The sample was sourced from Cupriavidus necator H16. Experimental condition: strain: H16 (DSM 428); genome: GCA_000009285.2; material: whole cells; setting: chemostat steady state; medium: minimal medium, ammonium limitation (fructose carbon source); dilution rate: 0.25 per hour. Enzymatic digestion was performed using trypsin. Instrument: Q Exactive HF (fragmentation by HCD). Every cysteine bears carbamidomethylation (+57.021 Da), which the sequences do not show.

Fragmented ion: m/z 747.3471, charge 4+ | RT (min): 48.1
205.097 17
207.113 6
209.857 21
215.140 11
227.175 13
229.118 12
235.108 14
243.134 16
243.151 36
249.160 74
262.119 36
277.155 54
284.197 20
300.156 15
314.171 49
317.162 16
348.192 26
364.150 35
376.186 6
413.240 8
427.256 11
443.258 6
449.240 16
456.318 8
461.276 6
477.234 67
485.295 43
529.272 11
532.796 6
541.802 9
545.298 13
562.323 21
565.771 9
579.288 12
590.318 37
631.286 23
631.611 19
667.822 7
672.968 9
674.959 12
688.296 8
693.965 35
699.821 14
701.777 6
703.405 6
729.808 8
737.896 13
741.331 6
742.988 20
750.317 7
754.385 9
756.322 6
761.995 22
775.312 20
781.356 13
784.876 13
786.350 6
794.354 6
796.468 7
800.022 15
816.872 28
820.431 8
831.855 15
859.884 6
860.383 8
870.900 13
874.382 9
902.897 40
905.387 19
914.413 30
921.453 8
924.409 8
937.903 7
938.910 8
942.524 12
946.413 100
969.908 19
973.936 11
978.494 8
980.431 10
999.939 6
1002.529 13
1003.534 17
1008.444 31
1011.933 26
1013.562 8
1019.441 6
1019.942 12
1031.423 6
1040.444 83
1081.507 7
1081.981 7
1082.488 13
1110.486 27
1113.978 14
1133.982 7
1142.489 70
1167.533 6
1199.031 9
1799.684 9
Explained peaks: y17^2 at 946.413 | y19^2 at 1040.444 | a2 at 249.160 | y21^2 at 1142.489 | b4 at 477.234 | b2 at 277.155 | internal AEL at 314.171 | y4 at 485.295 | y16^2 at 902.897 | b5 at 590.318 | internal GFG at 262.119 | y4^2 at 243.151 | y19^3 at 693.965 | internal YAE at 364.150 | y19-64^2 at 1008.444 | y17-64^2 at 914.413 | y14^2 at 816.872 | y21-64^2 at 1110.486 | b3 at 348.192 | y18^2 at 1011.933 | y11^2 at 631.286 | y21^3 at 761.995 | a5 at 562.323 | y20^3 at 742.988 | internal LIG at 284.197 | internal GF at 205.097 | internal EL at 243.134 | a4 at 449.240 | y20^2 at 1113.978 | internal YA at 235.108 | y12^2 at 699.821 | internal LI at 227.175 | y20-64^2 13C at 1082.488 | y14-64^2 at 784.876 | y13^2 at 781.356 | y16-64^2 at 870.900 | y18^3 at 674.959 | internal AELI at 427.256 | internal EL-28 at 215.140 | y15^2 at 874.382 | y22^2 at 1199.031 | y10^2 at 565.771 | internal ELIG at 413.240 | y21-17^2 at 1133.982 | y12-64^2 at 667.822 | y20-64^2 at 1081.981 | y17-17^2 at 937.903 | internal YA-28 at 207.113 | b6 at 703.405
Call: IYAELIGFGMSGDAYHMTAPNM(ox)DGPRR
Probability correct: 80%
Other candidates: IYAELIGFGMSGDAYHM(ox)TAPNMDGPRR (prob. 15%)
These differ only in where the modification sits.
Source protein: 3-oxoacyl-[acyl-carrier-protein] synthase 2 (fabF, Q0K8M3)
Organism: Cupriavidus necator